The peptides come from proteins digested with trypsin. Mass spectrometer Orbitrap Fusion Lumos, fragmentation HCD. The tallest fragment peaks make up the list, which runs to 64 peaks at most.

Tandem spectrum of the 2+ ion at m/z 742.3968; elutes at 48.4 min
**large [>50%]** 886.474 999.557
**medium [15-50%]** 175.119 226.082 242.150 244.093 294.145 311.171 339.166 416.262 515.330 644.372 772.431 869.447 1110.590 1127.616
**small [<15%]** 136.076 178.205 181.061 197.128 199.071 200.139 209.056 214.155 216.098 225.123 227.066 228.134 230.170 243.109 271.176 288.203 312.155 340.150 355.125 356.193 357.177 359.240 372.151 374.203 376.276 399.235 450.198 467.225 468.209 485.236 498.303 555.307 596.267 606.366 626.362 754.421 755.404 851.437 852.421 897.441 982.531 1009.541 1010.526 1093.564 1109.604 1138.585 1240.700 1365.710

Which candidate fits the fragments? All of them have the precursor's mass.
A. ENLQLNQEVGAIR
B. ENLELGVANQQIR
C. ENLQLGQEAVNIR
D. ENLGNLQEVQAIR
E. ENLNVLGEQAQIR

A.

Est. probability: 0.99
Peak identities:
y1	175.119
y2	288.203
y3	359.240
y4	416.262
y5	515.330
y6	644.372
y7	772.431
y8	886.474
y9	999.557
y10	1127.616
y11	1240.700
b2	244.093
b3	357.177
b4	485.236
y2-NH3	271.176
y4-NH3	399.235
y5-NH3	498.303
y6-H2O	626.362
y7-H2O	754.421
y7-NH3	755.404
y8-NH3	869.447
y9-NH3	982.531
y10-H2O	1109.604
y10-NH3	1110.590
y10-H2O^2	555.307
b2-H2O	226.082
b2-NH3	227.066
b3-H2O	339.166
b3-NH3	340.150
b4-H2O	467.225
b4-NH3	468.209
a2	216.098
internal NL-CO	200.139
internal LQ-CO	214.155
internal NL	228.134
internal LQ	242.150
internal NQ	243.109
internal NLQ	356.193
internal NQE	372.151